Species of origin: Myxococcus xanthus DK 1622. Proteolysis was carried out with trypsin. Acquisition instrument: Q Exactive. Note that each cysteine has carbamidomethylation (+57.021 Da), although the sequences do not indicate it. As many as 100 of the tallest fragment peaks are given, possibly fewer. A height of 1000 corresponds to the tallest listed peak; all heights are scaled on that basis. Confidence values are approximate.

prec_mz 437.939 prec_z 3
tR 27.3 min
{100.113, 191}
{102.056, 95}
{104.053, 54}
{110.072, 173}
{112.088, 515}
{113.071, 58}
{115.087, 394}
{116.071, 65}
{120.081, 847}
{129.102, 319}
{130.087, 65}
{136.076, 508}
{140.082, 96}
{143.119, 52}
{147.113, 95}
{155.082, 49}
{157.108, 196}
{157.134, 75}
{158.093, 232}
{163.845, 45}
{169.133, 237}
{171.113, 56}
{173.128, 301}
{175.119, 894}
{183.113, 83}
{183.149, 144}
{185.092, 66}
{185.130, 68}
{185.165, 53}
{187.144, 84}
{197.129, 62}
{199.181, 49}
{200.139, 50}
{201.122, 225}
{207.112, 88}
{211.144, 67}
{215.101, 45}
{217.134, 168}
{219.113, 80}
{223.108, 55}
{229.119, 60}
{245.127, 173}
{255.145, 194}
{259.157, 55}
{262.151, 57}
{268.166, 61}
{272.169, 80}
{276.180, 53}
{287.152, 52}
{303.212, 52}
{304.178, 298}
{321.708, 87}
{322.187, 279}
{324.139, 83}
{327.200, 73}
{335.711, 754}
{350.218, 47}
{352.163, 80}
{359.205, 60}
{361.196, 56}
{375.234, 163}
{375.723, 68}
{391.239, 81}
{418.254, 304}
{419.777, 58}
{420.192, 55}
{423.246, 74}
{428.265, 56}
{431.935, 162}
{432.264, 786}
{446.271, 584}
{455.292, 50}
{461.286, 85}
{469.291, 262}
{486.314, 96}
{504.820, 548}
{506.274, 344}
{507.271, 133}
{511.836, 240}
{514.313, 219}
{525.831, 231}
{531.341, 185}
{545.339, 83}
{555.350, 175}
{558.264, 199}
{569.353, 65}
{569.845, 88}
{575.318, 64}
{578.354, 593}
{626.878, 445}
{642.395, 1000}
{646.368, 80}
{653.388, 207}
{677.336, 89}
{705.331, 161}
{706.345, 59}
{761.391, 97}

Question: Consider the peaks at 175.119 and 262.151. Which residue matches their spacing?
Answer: The interval measures 87.032 and matches serine (S), residue mass 87.032.

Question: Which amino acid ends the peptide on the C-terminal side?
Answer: Arginine, i.e. R.

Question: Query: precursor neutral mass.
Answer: Taking the proton mass 1.00728 off the m/z and then multiplying by 3 gives 1310.795 Da.

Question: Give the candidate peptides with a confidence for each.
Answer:
1) RFPLRPVALSR [confident]

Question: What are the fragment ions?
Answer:
112.09,R-NH3 immonium
120.08,F immonium
143.12,internal VA-CO
157.11,y1-H2O
157.13,internal AL-CO
158.09,y1-NH3
169.13,internal PV-CO
171.11,internal VA
173.13,internal LS-CO
175.12,y1
183.11,internal LS-H2O
183.15,internal PL-CO
185.13,internal AL
197.13,internal PV
201.12,internal LS
211.14,internal PL
245.13,y2-NH3
262.15,y2
268.17,internal PVA
276.18,a2
287.15,b2-NH3
304.18,b2
327.20,b5-NH3^2
335.71,b5^2
375.23,y3
375.72,b6-NH3^2
391.24,y7-NH3^2
428.27,y4-H2O
431.94,p-H2O^3
432.26,p-NH3^3
446.27,y4
469.29,b8^2
504.82,y9^2
514.31,b4
525.83,b9^2
545.34,y5
569.35,b10^2
569.85,y10-NH3^2
578.35,y10^2
642.40,y6
653.39,b5-NH3